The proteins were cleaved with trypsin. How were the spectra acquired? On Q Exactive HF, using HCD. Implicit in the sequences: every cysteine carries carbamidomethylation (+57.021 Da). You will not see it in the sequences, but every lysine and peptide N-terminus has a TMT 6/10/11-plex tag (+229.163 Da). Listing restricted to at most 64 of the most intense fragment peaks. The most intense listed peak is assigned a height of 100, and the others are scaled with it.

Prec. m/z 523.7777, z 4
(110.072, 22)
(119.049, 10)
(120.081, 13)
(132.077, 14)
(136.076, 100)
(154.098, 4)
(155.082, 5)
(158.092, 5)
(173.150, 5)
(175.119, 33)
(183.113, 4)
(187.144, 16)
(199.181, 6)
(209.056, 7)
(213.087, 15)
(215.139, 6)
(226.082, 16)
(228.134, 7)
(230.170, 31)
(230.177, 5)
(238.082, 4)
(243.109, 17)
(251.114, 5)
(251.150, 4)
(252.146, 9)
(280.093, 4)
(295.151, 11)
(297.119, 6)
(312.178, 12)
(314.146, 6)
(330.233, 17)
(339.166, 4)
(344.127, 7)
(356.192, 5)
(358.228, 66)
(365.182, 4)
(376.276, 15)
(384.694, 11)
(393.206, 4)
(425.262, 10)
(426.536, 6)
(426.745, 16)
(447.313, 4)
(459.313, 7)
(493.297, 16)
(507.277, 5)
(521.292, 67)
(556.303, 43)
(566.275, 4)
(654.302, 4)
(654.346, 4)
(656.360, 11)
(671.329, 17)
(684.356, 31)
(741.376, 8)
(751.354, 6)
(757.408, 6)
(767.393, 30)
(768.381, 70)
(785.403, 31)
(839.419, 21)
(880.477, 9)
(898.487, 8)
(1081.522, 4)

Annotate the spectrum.
175.119 (y1), 312.178 (y2), 425.262 (y3), 556.303 (y4), 671.329 (y5), 768.381 (y6), 384.694 (y6 2+), 839.419 (y7), 1081.522 (y9), 654.346 (y11 2+), 358.228 (b1), 521.292 (b2), 684.356 (b3), 785.403 (b4), 898.487 (b5), 158.092 (y1-NH3), 295.151 (y2-NH3), 654.302 (y5-NH3), 751.354 (y6-NH3), 767.393 (b4-H2O), 880.477 (b5-H2O), 330.233 (a1), 493.297 (a2), 656.360 (a3), 757.408 (a4), 187.144 (int(TL-CO)), 213.087 (int(PD)), 215.139 (int(TL)), 228.134 (int(LN)), 243.109 (int(NQ)), 251.150 (int(LH)), 314.146 (int(NQA)), 344.127 (int(PDM)), 356.192 (int(LNQ)), 110.072 (immonium H), 136.076 (immonium Y), 230.170 (cleaved tag)

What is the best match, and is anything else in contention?
#1 QYYTLLNQAPDMLHR, probability 0.99

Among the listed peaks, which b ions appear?
b1, b2, b3, b4 and b5.